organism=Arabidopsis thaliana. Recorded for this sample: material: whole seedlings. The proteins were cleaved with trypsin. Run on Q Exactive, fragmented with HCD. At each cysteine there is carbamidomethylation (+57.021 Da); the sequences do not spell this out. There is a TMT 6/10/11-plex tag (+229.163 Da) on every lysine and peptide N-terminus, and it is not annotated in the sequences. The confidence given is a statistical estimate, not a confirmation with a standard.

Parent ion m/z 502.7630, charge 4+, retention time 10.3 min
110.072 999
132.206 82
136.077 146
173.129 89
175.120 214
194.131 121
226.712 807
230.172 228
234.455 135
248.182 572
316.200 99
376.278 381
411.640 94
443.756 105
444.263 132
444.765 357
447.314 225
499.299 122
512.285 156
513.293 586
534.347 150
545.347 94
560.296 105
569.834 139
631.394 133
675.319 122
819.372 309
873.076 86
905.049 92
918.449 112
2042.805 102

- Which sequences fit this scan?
  NSEDSGVTVDGSPSAK (confidence 0.90)

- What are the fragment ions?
  376.278 y1, 447.314 y2, 534.347 y3, 631.394 y4, 316.200 y4^2+, 560.296 b3, 675.319 b4, 819.372 b6, 918.449 b7, 230.172 whole tag

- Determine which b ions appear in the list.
  b3, b4, b6 and b7.

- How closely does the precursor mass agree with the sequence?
  theoretical_mz=502.7613; error=+3.3 ppm.

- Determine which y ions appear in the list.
  y1, y2, y3 and y4.

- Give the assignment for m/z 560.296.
  mz=560.296; ion=b3; description=the first 3 residues (NSE), charge 1+